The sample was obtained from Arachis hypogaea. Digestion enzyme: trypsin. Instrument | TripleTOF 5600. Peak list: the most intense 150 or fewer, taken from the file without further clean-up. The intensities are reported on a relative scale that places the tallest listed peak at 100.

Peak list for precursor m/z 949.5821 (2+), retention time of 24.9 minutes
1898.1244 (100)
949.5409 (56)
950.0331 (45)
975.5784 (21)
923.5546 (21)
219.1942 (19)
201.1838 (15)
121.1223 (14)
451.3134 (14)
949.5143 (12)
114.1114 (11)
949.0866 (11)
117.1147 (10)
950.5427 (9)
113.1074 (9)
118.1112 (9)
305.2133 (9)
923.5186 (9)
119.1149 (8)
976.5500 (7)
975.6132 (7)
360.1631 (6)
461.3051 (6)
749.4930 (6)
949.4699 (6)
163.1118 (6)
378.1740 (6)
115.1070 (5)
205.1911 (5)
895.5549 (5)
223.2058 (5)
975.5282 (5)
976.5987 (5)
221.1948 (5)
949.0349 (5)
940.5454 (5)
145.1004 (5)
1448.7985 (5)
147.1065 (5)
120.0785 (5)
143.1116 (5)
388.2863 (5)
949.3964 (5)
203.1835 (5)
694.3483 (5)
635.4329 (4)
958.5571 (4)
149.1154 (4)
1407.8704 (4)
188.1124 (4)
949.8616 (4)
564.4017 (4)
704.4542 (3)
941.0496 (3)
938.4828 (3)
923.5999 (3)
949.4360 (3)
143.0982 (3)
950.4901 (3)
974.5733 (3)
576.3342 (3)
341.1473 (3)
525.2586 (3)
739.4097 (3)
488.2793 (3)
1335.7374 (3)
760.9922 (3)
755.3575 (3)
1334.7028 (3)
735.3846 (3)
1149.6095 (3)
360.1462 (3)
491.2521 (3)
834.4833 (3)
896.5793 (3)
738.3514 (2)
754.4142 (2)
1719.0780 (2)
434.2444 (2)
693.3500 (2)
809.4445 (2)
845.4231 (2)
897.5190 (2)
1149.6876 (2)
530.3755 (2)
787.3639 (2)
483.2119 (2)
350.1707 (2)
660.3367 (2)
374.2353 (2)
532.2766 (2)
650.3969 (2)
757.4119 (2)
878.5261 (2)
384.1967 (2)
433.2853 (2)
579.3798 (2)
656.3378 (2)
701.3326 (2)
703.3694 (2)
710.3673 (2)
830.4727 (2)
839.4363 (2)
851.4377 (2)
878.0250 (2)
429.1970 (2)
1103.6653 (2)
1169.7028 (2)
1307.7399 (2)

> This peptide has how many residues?
The peptide has 11 residues.

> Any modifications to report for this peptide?
Yes, record acetylation on the N-terminus, an iTRAQ 8-plex tag on K5 and an iTRAQ 8-plex tag on K11.

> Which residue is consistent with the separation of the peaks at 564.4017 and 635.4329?
Measured gap 71.0312 versus residue mass 71.0371: a match to alanine (A).

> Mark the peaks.
y1 451.3134, y2 564.4017, y3 635.4329, y4 749.4930, y6 975.5784, y7 1407.8704, y7++ 704.4542, y8++ 760.9922, y10++ 878.0250, b4 491.2521, b5 923.5546, b9 1334.7028, y6-NH3 958.5571, a3 350.1707, a5 895.5549, precursor-H2O++ 940.5454, precursor 1898.1244, int. PEN 341.1473, tag ion 305.2133, reporter ion 113.1074, reporter ion 114.1114, reporter ion 115.1070, reporter ion 117.1147, reporter ion 118.1112, reporter ion 119.1149, reporter ion 121.1223, y10++ M+1 878.5261, precursor-H2O++ M+1 941.0496

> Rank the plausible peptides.
- [Acetyl]-TSFLK[iTRAQ8plex]PENALK[iTRAQ8plex] 99%